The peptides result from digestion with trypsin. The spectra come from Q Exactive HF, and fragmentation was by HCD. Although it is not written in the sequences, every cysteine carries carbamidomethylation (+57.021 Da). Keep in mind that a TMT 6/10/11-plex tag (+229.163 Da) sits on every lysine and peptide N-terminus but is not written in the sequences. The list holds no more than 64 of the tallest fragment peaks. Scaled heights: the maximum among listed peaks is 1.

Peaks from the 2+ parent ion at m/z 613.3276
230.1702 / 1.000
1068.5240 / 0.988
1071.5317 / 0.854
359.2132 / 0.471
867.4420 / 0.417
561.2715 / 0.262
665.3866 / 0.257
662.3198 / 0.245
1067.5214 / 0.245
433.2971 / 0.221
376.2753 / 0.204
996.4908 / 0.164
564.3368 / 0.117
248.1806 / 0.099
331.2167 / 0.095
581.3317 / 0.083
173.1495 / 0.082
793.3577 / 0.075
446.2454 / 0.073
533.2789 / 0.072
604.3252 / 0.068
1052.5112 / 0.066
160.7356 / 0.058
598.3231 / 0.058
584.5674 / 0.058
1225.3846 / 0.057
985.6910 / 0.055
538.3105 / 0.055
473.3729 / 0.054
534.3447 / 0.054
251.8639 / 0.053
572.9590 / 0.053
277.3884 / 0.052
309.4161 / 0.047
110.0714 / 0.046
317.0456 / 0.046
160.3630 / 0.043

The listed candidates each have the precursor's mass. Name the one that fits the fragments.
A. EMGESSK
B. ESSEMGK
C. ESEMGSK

Result: B, ESSEMGK.

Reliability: almost certain
Fragment ions: 230.1702 intact tag; 359.2132 b1; 867.4420 y6; 662.3198 b4; 433.2971 y2; 376.2753 y1; 564.3368 y3; 331.2167 a1; 793.3577 b5; 446.2454 b2; 533.2789 b3; 604.3252 precursor-H2O++